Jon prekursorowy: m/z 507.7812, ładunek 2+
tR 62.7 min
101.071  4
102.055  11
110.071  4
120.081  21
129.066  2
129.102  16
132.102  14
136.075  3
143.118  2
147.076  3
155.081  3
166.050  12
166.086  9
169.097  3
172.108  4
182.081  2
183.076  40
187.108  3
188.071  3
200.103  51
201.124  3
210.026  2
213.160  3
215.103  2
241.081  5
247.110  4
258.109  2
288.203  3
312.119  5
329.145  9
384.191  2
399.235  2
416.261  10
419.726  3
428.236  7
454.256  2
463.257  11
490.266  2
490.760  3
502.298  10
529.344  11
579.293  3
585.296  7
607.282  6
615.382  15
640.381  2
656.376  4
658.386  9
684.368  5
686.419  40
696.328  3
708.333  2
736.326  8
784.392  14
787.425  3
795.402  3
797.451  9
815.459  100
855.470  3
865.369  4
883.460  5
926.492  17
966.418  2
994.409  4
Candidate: AQEALRDVL, probability 99%
PTMs: none
Theoretical neutral mass: 1013.5506 Da
Error: -2.7 ppm
Explained intensity: 64%
Backbone bonds with an ion: 6 of 8
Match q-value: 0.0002
Protein's organism: Homo sapiens
Order not fixed by the main ion series: A1-Q2, R6-D7
Matched peaks: {"imm. Q": 101.071, "imm. E": 102.055, "y1": 132.102, "a2": 172.108, "b2-NH3": 183.076, "int. DV-CO": 187.108, "b2": 200.103, "y2-H2O": 213.160, "int. DV": 215.103, "int. QE": 258.109, "b3-NH3": 312.119, "b3": 329.145, "b7-NH3^2": 384.191, "y8-H2O^2": 463.257, "y4": 502.298, "y5": 615.382, "y6": 686.419, "b7": 784.392, "y7-H2O": 797.451, "y7": 815.459, "a8": 855.470, "b8": 883.460, "y8-NH3": 926.492}

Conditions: Sample origin: Homo sapiens. Conditions of this sample: material: prefrontal cortex, sarkosyl-insoluble filament extract; clinical group: FTLD-TDP type C; extract: sarkosyl-insoluble, chymotrypsin digest; fraction: 1. Protein digestion was performed with chymotrypsin. Acquisition details: instrument Q Exactive Plus, fragmentation HCD.